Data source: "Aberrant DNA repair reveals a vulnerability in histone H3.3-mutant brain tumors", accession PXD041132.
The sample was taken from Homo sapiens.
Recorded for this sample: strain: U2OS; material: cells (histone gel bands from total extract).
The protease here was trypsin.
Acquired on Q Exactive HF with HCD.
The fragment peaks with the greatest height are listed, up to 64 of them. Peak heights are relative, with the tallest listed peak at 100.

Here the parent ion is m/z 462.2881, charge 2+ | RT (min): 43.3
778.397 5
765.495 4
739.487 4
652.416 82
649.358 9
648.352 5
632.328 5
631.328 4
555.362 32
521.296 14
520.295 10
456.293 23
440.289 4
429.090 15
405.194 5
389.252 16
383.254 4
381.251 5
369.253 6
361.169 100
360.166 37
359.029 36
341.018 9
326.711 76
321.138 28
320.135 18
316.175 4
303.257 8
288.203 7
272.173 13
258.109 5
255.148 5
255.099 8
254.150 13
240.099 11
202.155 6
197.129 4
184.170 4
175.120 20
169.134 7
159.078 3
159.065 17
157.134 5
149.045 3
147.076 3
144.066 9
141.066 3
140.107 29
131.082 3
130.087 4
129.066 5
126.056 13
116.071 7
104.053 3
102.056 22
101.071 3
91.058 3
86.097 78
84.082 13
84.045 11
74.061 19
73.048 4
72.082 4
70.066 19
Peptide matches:
* ASLPVK[Propionyl]PR [90%]
Error: +1.8 ppm
Share of listed intensity explained: 40%
Cleavages seen: 5 of 7
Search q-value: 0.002
Organism: Homo sapiens
Stretches of unproven order: A1-S2, L3-P4
Peak assignments:
b6 652.416
imm(L/I) 86.097
b6^2 326.711
y4 555.362
y3 456.293
y1 175.120
imm(P) 70.066
b3-H2O 254.150
y2 272.173
int(PVK[Propionyl]) 381.251
y2-NH3 255.148
y6^2 383.254
y6 765.495
imm(V) 72.082
a2 131.082
b2 159.078
b2-H2O 141.066